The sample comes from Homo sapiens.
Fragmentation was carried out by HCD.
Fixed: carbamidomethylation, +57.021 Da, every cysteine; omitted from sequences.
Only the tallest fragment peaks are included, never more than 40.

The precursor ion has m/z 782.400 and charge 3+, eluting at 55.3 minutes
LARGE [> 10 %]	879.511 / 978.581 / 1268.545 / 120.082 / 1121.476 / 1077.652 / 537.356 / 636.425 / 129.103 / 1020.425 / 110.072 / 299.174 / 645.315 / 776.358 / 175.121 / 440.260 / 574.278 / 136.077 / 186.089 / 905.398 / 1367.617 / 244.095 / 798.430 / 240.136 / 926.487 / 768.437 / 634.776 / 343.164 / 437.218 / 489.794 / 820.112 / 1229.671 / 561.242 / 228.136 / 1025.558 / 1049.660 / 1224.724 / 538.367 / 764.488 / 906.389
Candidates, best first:
1) RGPLLVQDVVFTDEMAHFDR [0.99]
Mods: none | Molecular formula: C104H161N29O31S | Calculated mass: 2344.1634 Da | Protein: Catalase (CAT, P04040) | Taxon: Homo sapiens | Residues whose order the peaks leave open: R1-L5, F18-D19
Fragment assignments:
  879.511 b8
  978.581 b9
  1268.545 y10
  120.082 F immonium
  1121.476 y9
  1077.652 b10
  537.356 b5
  636.425 b6
  1020.425 y8
  110.072 H immonium
  645.315 y5
  776.358 y6
  175.121 y1
  440.260 b8^2
  574.278 y4
  905.398 y7
  1367.617 y11
  244.095 int(QD)
  634.776 y10^2
  343.164 int(VQD)
  437.218 y3
  489.794 b9^2
  561.242 y9^2
  228.136 int(VQ)
  1049.660 a10
  1224.724 b11
  764.488 b7